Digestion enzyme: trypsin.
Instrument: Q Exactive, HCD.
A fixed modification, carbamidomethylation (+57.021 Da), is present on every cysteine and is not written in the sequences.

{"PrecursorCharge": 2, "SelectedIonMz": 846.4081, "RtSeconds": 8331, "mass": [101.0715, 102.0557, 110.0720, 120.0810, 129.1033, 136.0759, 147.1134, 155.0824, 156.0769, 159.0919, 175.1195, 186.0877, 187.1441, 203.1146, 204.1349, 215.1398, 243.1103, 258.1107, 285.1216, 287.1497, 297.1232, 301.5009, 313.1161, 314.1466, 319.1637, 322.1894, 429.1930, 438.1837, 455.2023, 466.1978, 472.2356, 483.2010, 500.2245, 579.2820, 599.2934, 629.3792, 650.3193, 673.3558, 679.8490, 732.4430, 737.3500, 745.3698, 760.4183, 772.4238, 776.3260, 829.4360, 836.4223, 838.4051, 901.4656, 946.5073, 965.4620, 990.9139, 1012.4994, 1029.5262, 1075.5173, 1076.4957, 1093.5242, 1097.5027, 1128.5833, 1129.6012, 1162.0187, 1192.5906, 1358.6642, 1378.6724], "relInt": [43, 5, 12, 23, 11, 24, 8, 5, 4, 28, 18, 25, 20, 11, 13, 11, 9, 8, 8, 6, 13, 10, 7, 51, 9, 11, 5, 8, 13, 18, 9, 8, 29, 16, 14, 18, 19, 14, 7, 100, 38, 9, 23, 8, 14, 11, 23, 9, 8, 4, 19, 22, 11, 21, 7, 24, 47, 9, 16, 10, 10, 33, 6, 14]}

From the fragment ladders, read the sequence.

For precursor m/z 846.4081 and charge 2+: neutral mass 1690.802 Da.

y series read C-terminus first; origin at water plus a proton (19.018):
y1 147.1134: +128.0956 = K
y2 204.1349: +57.0215 = G
y3 319.1637: +115.0288 = D
y4 466.1978: +147.0341 = M(+15.99)
y5 579.2820: +113.0842 = L/I
y6 650.3193: +71.0373 = A
y7 737.3500: +87.0307 = S
y8 836.4223: +99.0723 = V
y9 965.4620: +129.0397 = E
y10 1093.5242: +128.0622 = Q
y11 1192.5906: +99.0664 = V
y12 1378.6724: +186.0818 = W
Step from the last y ion to MH+: 313.14 = a gap, left open

b ions in order from the N-terminus, measured from a proton (1.007):
b2 186.0877: +185.0804 = a gap that fits A + N, or G + Q (order open)
b3 314.1466: +128.0589 = Q
b4 500.2245: +186.0779 = W
b5 599.2934: +99.0689 = V

What the steps support is (185.0804 Da)QWVQEVSALM[Oxidation]DGK; they leave the rest open. L is written for L/I.

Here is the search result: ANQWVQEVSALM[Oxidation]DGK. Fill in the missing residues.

- AN: calculated 185.080, observed 185.0804
Calculated mass 1690.798 Da; observed 1690.802 Da.

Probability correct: 0.99
Peak annotations: {"Imm-Q": 101.0715, "Imm-E": 102.0557, "y1-H2O": 129.1033, "y1": 147.1134, "Imm-W": 159.0919, "b2": 186.0877, "y2": 204.1349, "internal NQ": 243.1103, "internal QE": 258.1107, "b3-NH3": 297.1232, "b3": 314.1466, "y3": 319.1637, "y4": 466.1978, "b4-NH3": 483.2010, "b4": 500.2245, "y5": 579.2820, "b5": 599.2934, "y6": 650.3193, "y7-CH4SO": 673.3558, "y7": 737.3500, "y8-CH4SO": 772.4238, "y8": 836.4223, "y9-CH4SO": 901.4656, "y9": 965.4620, "y10-CH4SO": 1029.5262, "y10-H2O": 1075.5173, "y10-NH3": 1076.4957, "y10": 1093.5242, "y11": 1192.5906, "y12": 1378.6724}